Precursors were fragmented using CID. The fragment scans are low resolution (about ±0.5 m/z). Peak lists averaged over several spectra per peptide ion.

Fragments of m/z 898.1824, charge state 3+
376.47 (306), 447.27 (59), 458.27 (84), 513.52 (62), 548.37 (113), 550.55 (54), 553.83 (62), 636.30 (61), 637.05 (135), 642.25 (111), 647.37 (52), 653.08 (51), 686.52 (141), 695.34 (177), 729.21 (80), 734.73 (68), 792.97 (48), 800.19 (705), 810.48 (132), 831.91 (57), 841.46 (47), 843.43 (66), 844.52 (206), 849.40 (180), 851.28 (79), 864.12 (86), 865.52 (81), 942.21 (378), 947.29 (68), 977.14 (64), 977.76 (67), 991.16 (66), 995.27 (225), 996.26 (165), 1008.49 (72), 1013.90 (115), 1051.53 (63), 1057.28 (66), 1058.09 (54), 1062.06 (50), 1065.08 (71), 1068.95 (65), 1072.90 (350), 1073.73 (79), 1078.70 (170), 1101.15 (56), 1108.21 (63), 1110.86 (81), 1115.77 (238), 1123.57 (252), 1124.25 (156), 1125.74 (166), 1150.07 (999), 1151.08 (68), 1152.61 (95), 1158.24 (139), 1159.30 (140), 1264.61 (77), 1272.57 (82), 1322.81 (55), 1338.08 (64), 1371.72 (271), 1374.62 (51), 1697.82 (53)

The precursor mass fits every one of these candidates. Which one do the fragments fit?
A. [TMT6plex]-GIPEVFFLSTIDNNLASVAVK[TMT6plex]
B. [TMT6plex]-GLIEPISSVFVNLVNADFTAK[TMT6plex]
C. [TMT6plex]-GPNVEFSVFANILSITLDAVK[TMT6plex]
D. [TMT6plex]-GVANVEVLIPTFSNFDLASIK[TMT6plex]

B, that is, [TMT6plex]-GLIEPISSVFVNLVNADFTAK[TMT6plex]. Matched b and y ion counts: 2 for A, 13 for B, 1 for C and 7 for D.

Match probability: 99%
What each peak is:
| m/z | ion |
|---|---|
| 376.47 | y1 |
| 447.27 | y2 |
| 513.52 | b3 |
| 548.37 | y3 |
| 637.05 | b10++ |
| 642.25 | b4 |
| 686.52 | b11++ |
| 695.34 | y4 |
| 800.19 | b13++ |
| 810.48 | y5 |
| 849.40 | b14++ |
| 942.21 | b16++ |
| 977.76 | y16++ |
| 995.27 | y7 |
| 996.26 | y7 iso1 |
| 1008.49 | b8-H2O |
| 1072.90 | b18++ |
| 1123.57 | b19++ |
| 1125.74 | b9 |
| 1150.07 | b20-H2O++ |
| 1159.30 | b20++ |
| 1272.57 | b10 |
| 1371.72 | b11 |
| 1697.82 | b14 |